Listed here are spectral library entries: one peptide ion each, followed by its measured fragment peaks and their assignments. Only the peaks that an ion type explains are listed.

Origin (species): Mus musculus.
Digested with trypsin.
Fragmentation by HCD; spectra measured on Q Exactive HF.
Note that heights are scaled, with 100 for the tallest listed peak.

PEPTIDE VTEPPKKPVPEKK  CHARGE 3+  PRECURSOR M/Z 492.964
[
574.3645 [100] y10²⁺
501.3057 [48] y4
129.1024 [28] y1-H2O
689.4100 [28] y12²⁺
173.1292 [28] a2
183.1131 [26] b2-H2O
697.4248 [23] y6
275.2086 [22] y2
629.8818 [21] y11-H2O²⁺
201.1239 [16] b2
226.1558 [15] internal PK
451.3044 [15] internal PPKK
647.4254 [13] internal PPKKPV
525.8391 [12] y9²⁺
147.1132 [11] y1
1050.6704 [10] y9
203.1029 [10] internal TE-CO
355.1992 [10] internal PEK
312.1558 [9] b3-H2O
323.2075 [9] internal PPK
1147.7301 [8] y10
825.5201 [7] y7
231.0982 [7] internal TE
227.1031 [7] internal EP
213.0875 [6] internal TE-H2O
199.1079 [6] internal EP-CO
550.3713 [6] internal PKKPV
130.0865 [6] y1-NH3
638.8853 [5] y11²⁺
565.8550 [5] y10-NH3²⁺
257.1985 [4] y2-H2O
565.3545 [4] y10-H2O²⁺
]
Est. probability: 0.99

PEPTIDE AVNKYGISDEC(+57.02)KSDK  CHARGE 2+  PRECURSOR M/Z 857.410
[
1138.5044 [100] y10
1301.5652 [87] y11
243.1449 [56] internal NK
968.3979 [53] y8
576.3146 [43] b5
129.1023 [38] y1-H2O
143.1180 [32] a2
766.3391 [24] y6
349.1712 [22] y3
848.8997 [21] p-NH3²⁺
285.1549 [20] b3
558.3052 [20] b5-H2O
772.8580 [19] y13²⁺ 13C
171.1126 [18] b2
413.2499 [16] b4
715.3315 [16] y12²⁺
746.4156 [15] b7
772.3544 [15] y13²⁺
784.3599 [13] b14²⁺
637.2910 [12] y5
1543.6998 [11] y13
477.2625 [10] y4
1081.4711 [10] y9
881.3654 [10] y7
147.1117 [10] y1
948.4775 [10] b9
706.3323 [9] y12-H2O²⁺
763.8416 [8] y13-NH3²⁺
548.3141 [8] a5
848.4109 [7] p-H2O²⁺
1284.5411 [7] y11-NH3
]
Est. probability: 0.99

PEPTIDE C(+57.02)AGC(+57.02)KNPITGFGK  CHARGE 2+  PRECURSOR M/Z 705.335
[
129.1026 [100] y1-H2O
509.2728 [43] y5
719.4124 [42] y7
204.1348 [40] y2
408.2244 [38] y4
147.1131 [30] y1
833.4512 [23] y8
204.0806 [23] a2
186.1239 [21] y2-H2O
696.8306 [20] p-NH3²⁺
691.2670 [18] b6
1178.6022 [18] y11
130.0864 [17] y1-NH3
289.0938 [17] b3
351.2027 [16] y3
232.0759 [15] b2
674.2397 [13] b6-NH3
961.5448 [13] y9
696.3329 [13] p-H2O²⁺
901.3991 [11] b8
120.0811 [11] immonium F
449.1283 [10] b4
625.3270 [10] y12²⁺
589.8054 [10] y11²⁺
]
Est. probability: 0.99

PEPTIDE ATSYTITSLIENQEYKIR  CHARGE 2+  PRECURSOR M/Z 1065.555
[
1493.7959 [100] y12
1192.6326 [65] y9
1392.7509 [64] y11
1079.5432 [54] y8
1305.7125 [41] y10
950.5083 [30] y7
1606.8842 [29] y13
1707.9191 [29] y14
506.2253 [21] b5-H2O
175.1183 [17] y1
579.3613 [13] y4
416.2985 [13] y3
619.3053 [12] b6-H2O
242.1119 [12] b3-H2O
1375.7222 [12] y11-NH3
288.2021 [10] y2
1476.7836 [10] y12-NH3
720.3563 [10] b7-H2O
836.4661 [10] y6
1057.0449 [7] p-NH3²⁺
524.2360 [7] b5
]
Est. probability: 0.99

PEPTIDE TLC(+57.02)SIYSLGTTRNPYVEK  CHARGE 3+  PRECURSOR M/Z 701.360
[
187.1440 [100] a2
944.4691 [40] y16²⁺
764.3936 [27] y13²⁺
864.4536 [23] y15²⁺
215.1389 [22] b2
1164.6025 [20] y10
343.1428 [16] internal LC(+57.02)S-H2O
820.9361 [13] y14²⁺
258.1441 [12] y2-H2O
276.1556 [12] y2
361.1533 [12] internal LC(+57.02)S
1364.7140 [12] y12
682.8622 [10] y12²⁺
248.0699 [9] internal C(+57.02)S
147.1129 [9] y1
1527.7797 [8] y13
375.2231 [7] y3
635.3372 [7] y5
1277.6980 [6] y11
201.1230 [6] internal SI
375.1685 [6] b3
1006.5295 [5] y8
173.1282 [5] internal SI-CO
639.3406 [5] y11²⁺
220.0743 [5] internal C(+57.02)S-CO
935.9594 [5] y16-NH3²⁺
582.8033 [4] y10²⁺
]
Est. probability: 0.99